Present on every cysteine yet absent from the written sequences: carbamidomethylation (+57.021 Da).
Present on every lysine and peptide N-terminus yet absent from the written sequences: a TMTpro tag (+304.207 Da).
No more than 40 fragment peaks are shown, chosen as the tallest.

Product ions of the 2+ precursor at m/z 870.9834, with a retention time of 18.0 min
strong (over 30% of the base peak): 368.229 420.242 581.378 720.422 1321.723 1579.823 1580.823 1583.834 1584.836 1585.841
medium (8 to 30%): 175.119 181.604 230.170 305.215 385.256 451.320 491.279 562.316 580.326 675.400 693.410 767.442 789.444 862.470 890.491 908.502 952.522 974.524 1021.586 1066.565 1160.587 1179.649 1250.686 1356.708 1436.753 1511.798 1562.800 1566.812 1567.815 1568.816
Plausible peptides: {"DAALNGQGEPVPLR": 0.99}
Modified residues: only the fixed ones
Elemental formula: C69[13C]7H126N20[15N]2O24
Calculated mass: 1739.9491 Da
Error: +1.8 ppm
Backbone bonds with an ion: 9 of 13
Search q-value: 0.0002
Observed mass: 1739.952 Da
Order not fixed by the main ion series: G6-Q7, G8-E9, P10-V11, P12-L13
Peaks accounted for:
- y13, 1321.723
- y5, 581.378
- b1, 420.242
- y3-NH3, 368.229
- b3, 562.316
- b9, 1160.587
- b4, 675.400
- y10, 1066.565
- y3, 385.256
- y11, 1179.649
- y1, 175.119
- y12, 1250.686
- y9, 952.522
- b2, 491.279
- b5, 789.444
- precursor-NH3²⁺, 862.470
- b7, 974.524
- y7, 767.442
- b11, 1356.708
- cleaved tag, 305.215

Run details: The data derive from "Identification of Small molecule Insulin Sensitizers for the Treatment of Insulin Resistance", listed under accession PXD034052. The sample analysed here came from Mus musculus. Sample details: multiplex: pooled TMTpro-16plex channels of mixed experimental conditions. The enzyme used for digestion was trypsin. The peptide ions were fragmented by HCD; the mass spectrometer was Orbitrap Eclipse.